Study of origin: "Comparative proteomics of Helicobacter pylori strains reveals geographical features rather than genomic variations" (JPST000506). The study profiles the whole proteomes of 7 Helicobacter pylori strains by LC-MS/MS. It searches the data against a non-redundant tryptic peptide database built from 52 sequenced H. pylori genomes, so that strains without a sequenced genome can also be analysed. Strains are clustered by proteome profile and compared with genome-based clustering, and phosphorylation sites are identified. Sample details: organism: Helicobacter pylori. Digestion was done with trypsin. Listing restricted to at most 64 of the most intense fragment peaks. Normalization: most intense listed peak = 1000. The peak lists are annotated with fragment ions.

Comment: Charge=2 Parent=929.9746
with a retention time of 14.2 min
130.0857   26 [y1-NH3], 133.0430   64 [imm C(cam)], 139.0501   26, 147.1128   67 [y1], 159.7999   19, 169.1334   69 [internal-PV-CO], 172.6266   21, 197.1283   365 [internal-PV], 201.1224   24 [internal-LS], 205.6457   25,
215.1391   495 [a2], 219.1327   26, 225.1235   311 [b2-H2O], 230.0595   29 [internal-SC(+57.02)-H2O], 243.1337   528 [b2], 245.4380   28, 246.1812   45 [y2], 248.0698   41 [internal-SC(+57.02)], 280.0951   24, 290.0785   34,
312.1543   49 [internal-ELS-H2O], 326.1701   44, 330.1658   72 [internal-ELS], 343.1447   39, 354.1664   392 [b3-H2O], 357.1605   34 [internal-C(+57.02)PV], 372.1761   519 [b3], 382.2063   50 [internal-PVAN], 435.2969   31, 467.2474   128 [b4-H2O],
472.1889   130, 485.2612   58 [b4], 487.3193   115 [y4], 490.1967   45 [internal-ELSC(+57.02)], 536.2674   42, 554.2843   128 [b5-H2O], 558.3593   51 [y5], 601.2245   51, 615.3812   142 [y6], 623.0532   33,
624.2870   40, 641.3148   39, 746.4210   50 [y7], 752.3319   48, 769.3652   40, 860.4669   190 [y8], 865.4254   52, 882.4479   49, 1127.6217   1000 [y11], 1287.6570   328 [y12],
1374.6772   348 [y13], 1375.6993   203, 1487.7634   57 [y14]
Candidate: EIELSC(+57.02)PVANMGAQLVK (0.99)
Modified residues: carbamidomethylation on C6 | Elemental formula: C79H135N21O26S2 | Calculated mass: 1857.9329 Da | Explained intensity: 85% | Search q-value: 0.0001 | Protein: Chaperonin GroEL (groEL, P42383) | Taxon: Helicobacter pylori | Precursor neutral mass: 1857.935 Da | Residues the ladder does not order: E1-I2, P7-A9, Q14-L15